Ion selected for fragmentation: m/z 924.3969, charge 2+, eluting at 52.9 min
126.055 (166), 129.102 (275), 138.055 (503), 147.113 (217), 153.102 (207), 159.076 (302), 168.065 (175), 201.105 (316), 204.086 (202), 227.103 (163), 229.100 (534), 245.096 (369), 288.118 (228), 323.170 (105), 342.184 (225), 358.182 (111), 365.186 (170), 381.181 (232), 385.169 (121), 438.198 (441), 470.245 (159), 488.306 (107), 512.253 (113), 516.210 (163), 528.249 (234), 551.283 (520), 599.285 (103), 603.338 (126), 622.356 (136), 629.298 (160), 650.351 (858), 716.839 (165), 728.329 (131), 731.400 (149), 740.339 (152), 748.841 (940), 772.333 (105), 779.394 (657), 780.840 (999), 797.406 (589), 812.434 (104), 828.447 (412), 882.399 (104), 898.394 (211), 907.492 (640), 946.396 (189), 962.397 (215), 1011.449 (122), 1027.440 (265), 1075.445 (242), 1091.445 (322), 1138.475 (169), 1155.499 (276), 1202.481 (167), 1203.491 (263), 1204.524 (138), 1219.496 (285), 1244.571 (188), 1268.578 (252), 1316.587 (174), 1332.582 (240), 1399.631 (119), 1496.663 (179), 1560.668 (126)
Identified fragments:
129.102 y1-H2O
147.113 y1
159.076 b2
288.118 b3
342.184 int. PML
381.181 y3
385.169 b4
470.245 int. PMLQ
516.210 b5
528.249 y4
599.285 int. PMLQE
629.298 b6
728.329 y6
748.841 y13-CH4SO^2
772.333 y13-NH3^2
780.840 y13^2
898.394 y8-CH4SO
962.397 y8
1027.440 y9-CH4SO
1091.445 y9
1155.499 y10-CH4SO
1202.481 y10-NH3
1219.496 y10
1268.578 y11-CH4SO
1332.582 y11
1399.631 y12-CH4SO
1560.668 y13
Top hit: TGEPMLQESM[Oxidation]AEFSM[Oxidation]K (prob. 98%)
Mods: oxidation on M10 and oxidation on M15 | Molecular formula: C76H122N18O29S3 | Calculated mass: 1846.7787 Da | Precursor mass error: +0.3 ppm | Matched intensity: 42% | Bonds covered: 11 of 15 | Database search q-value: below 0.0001 | Protein's organism: Dicentrarchus labrax | Order not fixed by the main ion series: T1-G2, S9-M10, A11-E12, S14-M15

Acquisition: Species: Dicentrarchus labrax. Enzymatic digestion was performed using trypsin. For these measurements the instrument was Orbitrap Exploris 480.